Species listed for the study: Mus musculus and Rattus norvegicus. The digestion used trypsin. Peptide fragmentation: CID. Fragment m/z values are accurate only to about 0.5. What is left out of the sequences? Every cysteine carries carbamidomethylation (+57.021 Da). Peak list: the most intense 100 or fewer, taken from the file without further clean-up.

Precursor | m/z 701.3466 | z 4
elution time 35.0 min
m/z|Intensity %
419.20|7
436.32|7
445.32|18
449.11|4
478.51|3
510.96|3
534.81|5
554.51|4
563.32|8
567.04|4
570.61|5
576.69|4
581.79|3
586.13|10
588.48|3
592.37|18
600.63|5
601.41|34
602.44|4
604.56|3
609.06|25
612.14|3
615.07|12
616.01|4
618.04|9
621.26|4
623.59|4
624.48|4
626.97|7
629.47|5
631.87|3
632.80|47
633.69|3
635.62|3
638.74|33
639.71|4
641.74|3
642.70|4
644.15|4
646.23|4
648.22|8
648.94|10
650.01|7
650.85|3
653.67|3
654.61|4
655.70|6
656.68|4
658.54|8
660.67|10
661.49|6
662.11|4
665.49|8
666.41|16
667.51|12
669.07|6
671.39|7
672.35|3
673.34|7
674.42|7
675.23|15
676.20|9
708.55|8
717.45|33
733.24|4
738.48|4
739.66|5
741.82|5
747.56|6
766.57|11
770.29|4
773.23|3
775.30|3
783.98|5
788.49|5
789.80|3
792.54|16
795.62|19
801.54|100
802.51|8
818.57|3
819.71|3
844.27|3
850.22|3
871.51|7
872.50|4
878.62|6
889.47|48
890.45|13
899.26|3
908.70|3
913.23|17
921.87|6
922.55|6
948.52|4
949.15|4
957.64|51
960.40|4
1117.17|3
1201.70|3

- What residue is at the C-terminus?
  The residue is arginine (R).

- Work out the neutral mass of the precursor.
  In daltons, 2801.357, from (m/z − 1.00728) × 4.

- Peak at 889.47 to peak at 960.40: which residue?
  A difference of 70.93 is observed; it matches alanine (A), residue mass 71.04.

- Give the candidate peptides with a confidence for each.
  AQKEEHGAQAGPASAPAPGSAPTQGSPFR (confidence 0.99)

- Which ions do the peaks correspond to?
    419.20 y3
  563.32 y5
  889.47 y8
  445.32 y8^2
  960.40 y9
  1201.70 y12
  601.41 y12^2
  717.45 b15^2
  801.54 b17^2
  615.07 b20^3
  957.64 b21^2
  795.62 b26^3
  708.55 b15-18^2
  586.13 b5 or b19^3
  638.74 b21^3 or b13^2
  792.54 y7 or b17-18^2
  890.45 y8 isotope